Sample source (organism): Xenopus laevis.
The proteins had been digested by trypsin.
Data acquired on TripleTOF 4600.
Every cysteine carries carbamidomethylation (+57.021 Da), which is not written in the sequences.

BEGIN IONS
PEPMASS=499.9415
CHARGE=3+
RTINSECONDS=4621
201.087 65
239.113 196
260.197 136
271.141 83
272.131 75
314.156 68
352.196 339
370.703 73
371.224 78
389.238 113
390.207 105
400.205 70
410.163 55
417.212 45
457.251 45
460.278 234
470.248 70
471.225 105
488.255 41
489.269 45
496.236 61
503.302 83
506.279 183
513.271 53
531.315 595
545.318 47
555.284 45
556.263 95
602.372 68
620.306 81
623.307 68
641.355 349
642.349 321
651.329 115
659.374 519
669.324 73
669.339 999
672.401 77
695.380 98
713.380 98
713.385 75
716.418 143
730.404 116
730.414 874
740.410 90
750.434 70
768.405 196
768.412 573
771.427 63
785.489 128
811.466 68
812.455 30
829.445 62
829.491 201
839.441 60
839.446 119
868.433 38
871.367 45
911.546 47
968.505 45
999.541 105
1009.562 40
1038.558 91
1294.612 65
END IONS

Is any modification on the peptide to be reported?
None to report.

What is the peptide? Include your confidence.
THLPGYVAQAAELK, probability 0.99

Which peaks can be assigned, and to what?
260.197 y2, 389.238 y3, 460.278 y4, 531.315 y5, 659.374 y6, 730.414 y7, 829.491 y8, 239.113 b2, 352.196 b3, 506.279 b5, 669.339 b6, 768.405 b7, 839.441 b8, 555.284 b11^2+, 371.224 y3-18, 641.355 y6-18, 642.349 y6-17, 713.385 y7-17, 811.466 y8-18, 812.455 y8-17, 488.255 b5-18, 651.329 b6-18, 740.410 a7, 201.087 int AE, 271.141 int AQA, 417.212 int PGYV